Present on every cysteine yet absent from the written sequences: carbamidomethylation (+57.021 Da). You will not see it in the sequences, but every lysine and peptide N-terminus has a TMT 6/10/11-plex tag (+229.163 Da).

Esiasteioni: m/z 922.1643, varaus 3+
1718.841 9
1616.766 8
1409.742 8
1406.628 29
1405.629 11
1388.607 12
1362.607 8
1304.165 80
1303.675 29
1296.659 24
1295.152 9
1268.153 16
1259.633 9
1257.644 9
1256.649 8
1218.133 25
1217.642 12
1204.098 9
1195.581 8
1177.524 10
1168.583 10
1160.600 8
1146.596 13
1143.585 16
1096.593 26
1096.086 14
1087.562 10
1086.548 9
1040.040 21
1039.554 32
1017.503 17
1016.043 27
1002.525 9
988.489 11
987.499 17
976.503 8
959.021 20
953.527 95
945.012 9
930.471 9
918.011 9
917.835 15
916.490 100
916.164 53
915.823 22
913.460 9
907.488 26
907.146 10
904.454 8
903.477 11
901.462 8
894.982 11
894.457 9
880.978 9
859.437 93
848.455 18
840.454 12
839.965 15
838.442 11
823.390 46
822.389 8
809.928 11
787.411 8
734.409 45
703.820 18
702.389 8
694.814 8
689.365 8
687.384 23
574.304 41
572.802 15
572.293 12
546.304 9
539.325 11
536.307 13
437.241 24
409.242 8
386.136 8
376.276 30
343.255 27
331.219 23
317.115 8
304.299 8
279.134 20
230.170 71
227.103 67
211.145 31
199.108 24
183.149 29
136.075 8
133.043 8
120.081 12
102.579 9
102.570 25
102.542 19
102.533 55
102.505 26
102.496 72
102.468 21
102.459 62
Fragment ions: nothing assigned
Best match: no reliable match
Precursor neutral mass: 2763.471 Da

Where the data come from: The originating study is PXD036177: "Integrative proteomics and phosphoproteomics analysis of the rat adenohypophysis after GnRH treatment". The sample was sourced from Rattus norvegicus. The digest was prepared with trypsin. Peptides were fragmented with HCD and the spectra were recorded on Q Exactive HF.